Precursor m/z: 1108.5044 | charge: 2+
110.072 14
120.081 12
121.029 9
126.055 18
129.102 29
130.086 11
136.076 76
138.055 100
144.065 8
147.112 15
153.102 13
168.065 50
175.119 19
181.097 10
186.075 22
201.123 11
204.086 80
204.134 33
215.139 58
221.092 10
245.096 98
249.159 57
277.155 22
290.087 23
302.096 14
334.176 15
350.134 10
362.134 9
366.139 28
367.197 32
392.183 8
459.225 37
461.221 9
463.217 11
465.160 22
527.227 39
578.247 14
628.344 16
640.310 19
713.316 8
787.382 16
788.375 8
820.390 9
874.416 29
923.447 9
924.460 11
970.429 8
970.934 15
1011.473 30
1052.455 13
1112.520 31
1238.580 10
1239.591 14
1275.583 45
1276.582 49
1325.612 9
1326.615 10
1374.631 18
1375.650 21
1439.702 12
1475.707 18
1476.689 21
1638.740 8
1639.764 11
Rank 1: LYGEDYTVYTHSFLC[Carbamidomethyl]YGK [0.99]
PTMs: carbamidomethylation on C15; Calculated mass: 2214.9932 Da; Intensity explained: 47%; Bond coverage: 16 of 17; Precursor neutral mass: 2214.994 Da
Marked peaks:
- 110.072: H immonium
- 120.081: F immonium
- 129.102: y1-H2O
- 130.086: y1-NH3
- 136.076: Y immonium
- 147.112: y1
- 204.134: y2
- 249.159: a2
- 277.155: b2
- 302.096: internal GED
- 334.176: b3
- 350.134: internal YGE
- 367.197: y3
- 463.217: b4
- 465.160: internal YGED
- 527.227: y4
- 578.247: b5
- 640.310: y5
- 787.382: y6
- 874.416: y7
- 970.429: y16^2
- 970.934: y16^2 M+1
- 1011.473: y8
- 1112.520: y9
- 1275.583: y10
- 1276.582: y10 M+1
- 1374.631: y11
- 1475.707: y12
- 1638.740: y13

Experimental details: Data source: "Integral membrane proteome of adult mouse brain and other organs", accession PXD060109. Species sampled: Mus musculus. Experimental condition: genotype: wild type; material: lung; extract: integral membrane fraction (carbonate-extracted); time: adult. Cleaved with trypsin.